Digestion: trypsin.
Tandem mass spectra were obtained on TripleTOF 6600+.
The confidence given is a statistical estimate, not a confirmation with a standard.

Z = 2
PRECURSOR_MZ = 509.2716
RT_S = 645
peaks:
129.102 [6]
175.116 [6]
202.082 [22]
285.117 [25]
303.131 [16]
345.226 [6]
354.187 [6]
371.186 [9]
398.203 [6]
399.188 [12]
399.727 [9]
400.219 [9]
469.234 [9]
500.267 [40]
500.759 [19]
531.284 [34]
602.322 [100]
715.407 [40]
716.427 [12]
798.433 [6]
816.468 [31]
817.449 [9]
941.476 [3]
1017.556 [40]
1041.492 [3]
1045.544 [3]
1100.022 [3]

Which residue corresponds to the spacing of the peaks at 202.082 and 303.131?
That is a gap of 101.049, so it matches threonine (T) (residue mass 101.048).

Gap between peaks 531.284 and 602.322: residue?
Observed 71.038, residue mass 71.037, matched to alanine (A).

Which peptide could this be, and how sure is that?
{"SNTLAGEGLR": "near certain, 99%"}

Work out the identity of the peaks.
y1 = 175.116; y3 = 345.226; y5 = 531.284; y6 = 602.322; y7 = 715.407; y8 = 816.468; b2 = 202.082; b3 = 303.131; y8-18 = 798.433; y8-18^2 = 399.727; y8-17^2 = 400.219; b3-18 = 285.117; b4-18 = 398.203; b4-17 = 399.188; b5-18 = 469.234; precursor-18^2 = 500.267; precursor-17^2 = 500.759

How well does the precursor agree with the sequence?
Error +3.5 ppm vs. calculated m/z 509.2698.

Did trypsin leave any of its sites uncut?
Zero.

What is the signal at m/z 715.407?
The annotation at m/z 715.407 is y7, which stands for the last 7 residues (LAGEGLR), charge 1+.